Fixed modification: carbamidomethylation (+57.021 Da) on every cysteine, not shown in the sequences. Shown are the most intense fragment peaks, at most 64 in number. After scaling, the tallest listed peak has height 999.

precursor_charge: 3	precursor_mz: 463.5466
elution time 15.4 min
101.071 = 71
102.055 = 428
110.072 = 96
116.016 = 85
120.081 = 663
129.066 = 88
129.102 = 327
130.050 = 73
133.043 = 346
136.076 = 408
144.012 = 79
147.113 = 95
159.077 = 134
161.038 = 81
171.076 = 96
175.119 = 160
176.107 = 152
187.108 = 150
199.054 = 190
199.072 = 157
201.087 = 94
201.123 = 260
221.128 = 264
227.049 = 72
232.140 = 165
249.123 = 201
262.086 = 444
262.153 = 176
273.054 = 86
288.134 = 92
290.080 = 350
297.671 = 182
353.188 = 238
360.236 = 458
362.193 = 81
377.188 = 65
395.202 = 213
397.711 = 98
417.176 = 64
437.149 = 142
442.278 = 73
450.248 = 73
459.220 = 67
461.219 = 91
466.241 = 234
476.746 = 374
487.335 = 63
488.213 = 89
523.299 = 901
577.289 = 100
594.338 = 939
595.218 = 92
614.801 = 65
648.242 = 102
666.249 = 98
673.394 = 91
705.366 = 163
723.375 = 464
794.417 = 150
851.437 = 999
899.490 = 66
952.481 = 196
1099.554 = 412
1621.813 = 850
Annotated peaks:
147.113,y1
360.236,y3
523.299,y4
262.153,y4^2
594.338,y5
297.671,y5^2
723.375,y6
362.193,y6^2
794.417,y7
397.711,y7^2
851.437,y8
952.481,y9
476.746,y9^2
1099.554,y10
614.801,y11^2
290.080,b2
437.149,b3
595.218,b5
666.249,b6
129.102,y1-18
705.366,y6-18
353.188,y6-18^2
648.242,b6-18
133.043,a1
262.086,a2
101.071,int. GA-28
129.066,int. GA
159.077,int. TG
201.087,int. AE
221.128,int. FT-28
249.123,int. FT
102.055,Imm-E
120.081,Imm-F
136.076,Imm-Y
Peptide: CEFTGAEAYGRK
Certainty: firm, 99%
Competing matches: n/a
Modifications: only the fixed ones
Calculated mass: 1387.6190 Da
Error: -0.8 ppm
Explained intensity: 71%
Bonds covered: 10 of 11
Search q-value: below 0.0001
Protein: Vacuolar protein sorting/targeting protein 10 (SMACR_04327, A0A8S9A505)
Position in protein: 867-878
Measured neutral mass: 1387.618 Da

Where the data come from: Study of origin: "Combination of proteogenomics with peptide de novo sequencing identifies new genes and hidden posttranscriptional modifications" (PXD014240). The sample was obtained from Sordaria macrospora. Sample conditions: strain: R19027 (wild type); genotype: wild type; genome: PRJNA391581; material: mycelium; time: 7 days; medium: BMM liquid medium; method: trypsin digestion, pH 8. Digested with trypsin.